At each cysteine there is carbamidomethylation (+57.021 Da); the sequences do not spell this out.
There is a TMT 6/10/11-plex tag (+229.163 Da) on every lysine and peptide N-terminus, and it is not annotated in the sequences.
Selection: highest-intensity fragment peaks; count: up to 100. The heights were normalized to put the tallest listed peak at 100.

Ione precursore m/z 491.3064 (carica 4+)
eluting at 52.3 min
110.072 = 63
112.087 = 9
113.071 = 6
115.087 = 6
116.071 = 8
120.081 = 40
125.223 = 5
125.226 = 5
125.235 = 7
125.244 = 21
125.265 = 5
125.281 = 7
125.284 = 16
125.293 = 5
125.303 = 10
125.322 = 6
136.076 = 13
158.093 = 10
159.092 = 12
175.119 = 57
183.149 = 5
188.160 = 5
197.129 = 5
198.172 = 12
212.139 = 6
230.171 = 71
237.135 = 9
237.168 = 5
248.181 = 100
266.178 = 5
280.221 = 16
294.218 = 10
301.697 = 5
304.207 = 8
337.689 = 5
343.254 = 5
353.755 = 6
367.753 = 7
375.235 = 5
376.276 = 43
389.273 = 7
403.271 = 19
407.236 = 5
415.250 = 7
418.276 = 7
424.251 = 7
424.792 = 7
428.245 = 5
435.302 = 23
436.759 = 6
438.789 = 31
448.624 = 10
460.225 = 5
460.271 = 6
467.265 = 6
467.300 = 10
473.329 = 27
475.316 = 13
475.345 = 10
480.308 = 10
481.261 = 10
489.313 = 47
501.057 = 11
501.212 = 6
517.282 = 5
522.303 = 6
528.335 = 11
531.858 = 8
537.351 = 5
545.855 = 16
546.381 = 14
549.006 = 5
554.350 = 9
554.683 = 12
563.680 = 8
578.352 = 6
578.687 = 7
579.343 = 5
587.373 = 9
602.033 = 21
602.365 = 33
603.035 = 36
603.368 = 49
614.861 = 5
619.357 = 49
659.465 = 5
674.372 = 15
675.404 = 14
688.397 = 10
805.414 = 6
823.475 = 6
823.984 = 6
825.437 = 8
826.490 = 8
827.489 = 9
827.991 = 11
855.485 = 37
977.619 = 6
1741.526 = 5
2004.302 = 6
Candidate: KFAATIPRPFTVR 99%
Molecular formula: C87[13C]8H154N22[15N]2O20 | Error: -0.8 ppm | Intensity explained: 34% | Backbone bonds with an ion: 11 of 12 | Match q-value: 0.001 | Protein's organism: Gadus morhua | Residues whose order the peaks leave open: P7-R8
Identified fragments: 112.087 is imm. R-NH3, 120.081 is imm. F, 158.093 is y1-NH3, 175.119 is y1, 230.171 is tag ion, 294.218 is b1++, 367.753 is b2++, 375.235 is y3, 403.271 is b3++, 428.245 is y7-NH3++, 436.759 is y7++, 438.789 is b4++, 448.624 is b8+++, 480.308 is b5-H2O++, 489.313 is b5++, 522.303 is y4, 545.855 is b6++, 563.680 is b11+++, 579.343 is y10++, 614.861 is y11++, 619.357 is y5, 688.397 is y12++, 855.485 is y7-NH3, 977.619 is b5

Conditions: Source organism: Gadus morhua. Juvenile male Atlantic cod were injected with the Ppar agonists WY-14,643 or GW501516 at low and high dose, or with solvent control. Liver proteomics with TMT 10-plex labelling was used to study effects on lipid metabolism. Sample conditions: material: liver. Proteins were digested with trypsin. Instrument used: Q Exactive. Fragmentation used: HCD.